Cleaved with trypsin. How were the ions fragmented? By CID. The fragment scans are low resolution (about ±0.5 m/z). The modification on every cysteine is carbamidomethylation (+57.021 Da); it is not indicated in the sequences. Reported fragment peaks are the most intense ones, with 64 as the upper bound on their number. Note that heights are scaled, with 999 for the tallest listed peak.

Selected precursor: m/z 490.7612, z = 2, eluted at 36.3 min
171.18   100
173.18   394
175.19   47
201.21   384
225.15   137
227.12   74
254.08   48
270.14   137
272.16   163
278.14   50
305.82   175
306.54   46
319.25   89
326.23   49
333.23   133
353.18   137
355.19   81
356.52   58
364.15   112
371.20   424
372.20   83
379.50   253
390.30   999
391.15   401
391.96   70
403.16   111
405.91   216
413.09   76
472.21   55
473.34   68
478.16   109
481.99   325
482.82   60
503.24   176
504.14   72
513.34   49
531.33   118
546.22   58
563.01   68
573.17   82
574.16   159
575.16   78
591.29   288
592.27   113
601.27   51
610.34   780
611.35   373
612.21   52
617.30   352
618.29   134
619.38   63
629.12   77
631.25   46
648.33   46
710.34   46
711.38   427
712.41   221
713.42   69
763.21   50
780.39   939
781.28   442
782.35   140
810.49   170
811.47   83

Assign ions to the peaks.
a2 (173.18), y1 (175.19), b2 (201.21), y3 (333.23), b3 (364.15), y4 (390.30), b4 (478.16), precursor-H2O(2+) (481.99), y5 (503.24), y5 M+1 (504.14), b5 (591.29), b5 M+1 (592.27), y6 (617.30), y6 M+1 (618.29), b6-NH3 (631.25), b6 (648.33), y7 (780.39), y7 M+1 (781.28)

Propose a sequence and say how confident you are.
{"SLYNLGGTR": "99%"}

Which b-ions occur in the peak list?
b2, b3, b4, b5 and b6.

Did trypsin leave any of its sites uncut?
None present.

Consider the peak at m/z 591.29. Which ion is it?
At m/z 591.29: b5, corresponding to the first 5 residues (SLYNL), charge 1+.

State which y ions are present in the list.
y1, y3, y4, y5, y6 and y7.